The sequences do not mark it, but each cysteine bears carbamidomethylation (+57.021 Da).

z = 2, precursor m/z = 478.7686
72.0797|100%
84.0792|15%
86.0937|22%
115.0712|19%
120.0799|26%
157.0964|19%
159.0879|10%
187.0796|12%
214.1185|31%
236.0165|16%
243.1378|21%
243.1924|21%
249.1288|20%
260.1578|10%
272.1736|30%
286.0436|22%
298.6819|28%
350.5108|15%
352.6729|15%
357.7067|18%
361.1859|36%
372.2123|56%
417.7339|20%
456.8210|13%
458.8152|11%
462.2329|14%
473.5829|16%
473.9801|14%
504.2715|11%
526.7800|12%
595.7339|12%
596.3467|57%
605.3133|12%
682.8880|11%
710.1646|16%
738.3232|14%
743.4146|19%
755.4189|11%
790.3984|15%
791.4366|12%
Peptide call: VNFPQVPR [85%]; another sequence or form [15%]
Molecular formula: C44H69N13O11 | Monoisotopic mass: 955.5240 Da | Precursor mass error: -1.4 ppm | Share of listed intensity explained: 45% | Residues the ladder does not order: V1-N2, P4-V6, P7-R8
Ion assignments:
ion	m/z
V immonium	72.0797
F immonium	120.0799
b2	214.1185
y2	272.1736
y5^2	298.6819
b3	361.1859
y6^2	372.2123
y5	596.3467
y6	743.4146

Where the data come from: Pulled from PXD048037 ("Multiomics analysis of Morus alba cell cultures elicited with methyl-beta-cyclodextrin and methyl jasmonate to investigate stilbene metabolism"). Species sampled: Morus alba. Experimental condition: material: suspension culture cells; extract: total protein, phenol extraction, tryptic digest. Protease: trypsin. Spectra were acquired by CID fragmentation; the instrument was 6550 iFunnel Q-TOF LC/MS.